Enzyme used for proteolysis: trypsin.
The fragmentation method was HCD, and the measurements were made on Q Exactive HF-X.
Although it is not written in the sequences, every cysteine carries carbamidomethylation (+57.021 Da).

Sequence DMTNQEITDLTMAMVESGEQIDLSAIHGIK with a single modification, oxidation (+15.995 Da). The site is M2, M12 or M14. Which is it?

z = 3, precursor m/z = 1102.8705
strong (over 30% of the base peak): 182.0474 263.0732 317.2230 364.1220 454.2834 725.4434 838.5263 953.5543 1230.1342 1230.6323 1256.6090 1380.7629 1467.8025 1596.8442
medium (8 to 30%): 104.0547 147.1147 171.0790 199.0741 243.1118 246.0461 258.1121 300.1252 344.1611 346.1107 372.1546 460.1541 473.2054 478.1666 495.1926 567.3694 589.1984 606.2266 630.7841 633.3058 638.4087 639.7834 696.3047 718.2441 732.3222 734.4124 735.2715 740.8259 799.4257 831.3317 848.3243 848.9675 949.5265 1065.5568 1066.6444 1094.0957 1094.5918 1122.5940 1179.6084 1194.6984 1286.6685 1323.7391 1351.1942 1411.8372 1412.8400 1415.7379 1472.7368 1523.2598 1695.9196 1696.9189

For b2 at 263.0732, b3 at 364.1220 and y23^2+ at 1230.1342, M2 gives a match and placement on M12 gives none. The fragment evidence, b2 at 263.0732, b3 at 364.1220 and y23^2+ at 1230.1342, agrees with M2 but not with M14. The peptide is DM[+15.9949]TNQEITDLTMAMVESGEQIDLSAIHGIK; the site is M2.

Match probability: 99%
Peak labels:
y1 +K: 147.11
y3 +GI: 317.22
y4 +H: 454.28
y5 +I: 567.37
y6 +A: 638.41
y7 +S: 725.44
y8 +L: 838.53
y9 +D: 953.55
y10 +I: 1066.64
y11 +Q: 1194.70
y12 +E: 1323.74
y13 +G: 1380.76
y14 +S: 1467.80
y15 +E: 1596.84
y16 +V: 1695.92
y22^2+: 1179.61
y23^2+ +T: 1230.13
y24^2+ +I: 1286.67
y25^2+ +E: 1351.19
b2 +DM[+15.9949]: 263.07
b3 +T: 364.12
b4 +N: 478.17
b5 +Q: 606.23
b6 +E: 735.27
b2-CH4SO: 199.07
b3-CH4SO: 300.13
b3-H2O: 346.11
b4-H2O: 460.15
b5-NH3: 589.20
b6-NH3: 718.24
b7-NH3: 831.33
int NQ: 243.11
int QE: 258.11
int TNQ: 344.16
int NQE: 372.15
int TNQE: 473.21
imm. M: 104.05
y23^2+ M+1: 1230.63
y16 M+1: 1696.92